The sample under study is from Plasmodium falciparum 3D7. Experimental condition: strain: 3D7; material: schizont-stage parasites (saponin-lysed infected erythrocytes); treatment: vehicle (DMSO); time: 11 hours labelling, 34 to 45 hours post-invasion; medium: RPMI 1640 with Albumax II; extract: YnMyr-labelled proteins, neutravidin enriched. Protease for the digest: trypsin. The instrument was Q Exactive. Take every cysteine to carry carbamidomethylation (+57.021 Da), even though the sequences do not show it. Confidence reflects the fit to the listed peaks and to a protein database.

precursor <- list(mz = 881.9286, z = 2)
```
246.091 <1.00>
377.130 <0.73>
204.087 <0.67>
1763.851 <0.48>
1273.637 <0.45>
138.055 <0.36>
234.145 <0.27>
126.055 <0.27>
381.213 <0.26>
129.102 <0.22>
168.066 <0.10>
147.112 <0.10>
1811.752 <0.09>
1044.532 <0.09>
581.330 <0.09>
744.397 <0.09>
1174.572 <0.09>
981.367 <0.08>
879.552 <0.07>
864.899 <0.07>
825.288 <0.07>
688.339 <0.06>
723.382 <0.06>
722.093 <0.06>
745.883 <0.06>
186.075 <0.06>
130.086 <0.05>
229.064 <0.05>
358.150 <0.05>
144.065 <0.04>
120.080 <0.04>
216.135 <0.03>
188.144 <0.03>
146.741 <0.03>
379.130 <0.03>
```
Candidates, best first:
  MNMITQGDKYSIFSK - 99%
PTMs: none | Formula: C77H123N19O24S2 | Explained intensity: 55% | Protein match: Merozoite surface protein P38 (PFS38, Q8I423) | Location: 250-264 | Measured neutral mass: 1761.843 Da | Order not shown by the fragments: M1-N2, T5-Q6, G7-K9, S11-I12
Peak identities: 246.091 b2, 377.130 b3, 1273.637 y11, 234.145 y2, 381.213 y3, 129.102 y1-H2O, 147.112 y1, 1044.532 y9, 581.330 y5, 744.397 y6, 130.086 y1-NH3, 229.064 b2-NH3, 120.080 imm(F), 216.135 y2-H2O